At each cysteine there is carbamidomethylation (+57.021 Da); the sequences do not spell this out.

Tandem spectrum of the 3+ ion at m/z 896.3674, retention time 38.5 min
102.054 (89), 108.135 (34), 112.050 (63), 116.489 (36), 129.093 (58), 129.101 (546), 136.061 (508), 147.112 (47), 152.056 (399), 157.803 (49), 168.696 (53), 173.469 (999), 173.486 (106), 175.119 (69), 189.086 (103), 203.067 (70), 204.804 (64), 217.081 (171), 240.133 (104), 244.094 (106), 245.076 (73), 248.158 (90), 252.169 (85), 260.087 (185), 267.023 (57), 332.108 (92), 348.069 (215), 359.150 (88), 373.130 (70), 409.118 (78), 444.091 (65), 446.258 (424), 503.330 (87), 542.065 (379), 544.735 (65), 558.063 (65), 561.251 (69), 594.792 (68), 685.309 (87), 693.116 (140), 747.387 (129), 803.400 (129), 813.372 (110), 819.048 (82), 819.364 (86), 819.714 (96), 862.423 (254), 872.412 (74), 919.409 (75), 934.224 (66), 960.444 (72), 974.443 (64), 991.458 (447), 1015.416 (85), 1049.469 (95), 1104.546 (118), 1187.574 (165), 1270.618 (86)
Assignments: 175.119 -> y1 +R, 503.330 -> y4 +TKV, 252.169 -> y4(2+), 747.387 -> y6 +ED, 862.423 -> y7 +D, 991.458 -> y8 +E, 1104.546 -> y9 +I, 203.067 -> b2 +SD, 260.087 -> b3 +G, 359.150 -> b4 +V, 919.409 -> b9, 974.443 -> y8-NH3, 1187.574 -> y10-H3PO4, 685.309 -> b7-H2O, 102.054 -> imm(E)
Suggested sequence: SDGVKESSES(ph)TNTT(ph)IEDEDTKVR (very low, 15%); or SDGVKES(ph)S(ph)ESTNTTIEDEDTKVR (very low, 10%); or SDGVKES(ph)SESTNTT(ph)IEDEDTKVR (very low, 10%); or SDGVKESSEST(ph)NTT(ph)IEDEDTKVR (very low, 10%)
Localization is not certain.
Neutral mass: 2686.080 Da

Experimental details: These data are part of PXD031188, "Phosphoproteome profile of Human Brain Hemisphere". Sample origin: Homo sapiens. Recorded for this sample: material: brain, frontal cortex; hemisphere: left; extract: TiO2 phosphopeptide enrichment. Protease: trypsin. MS/MS on Orbitrap Fusion, fragmentation by HCD.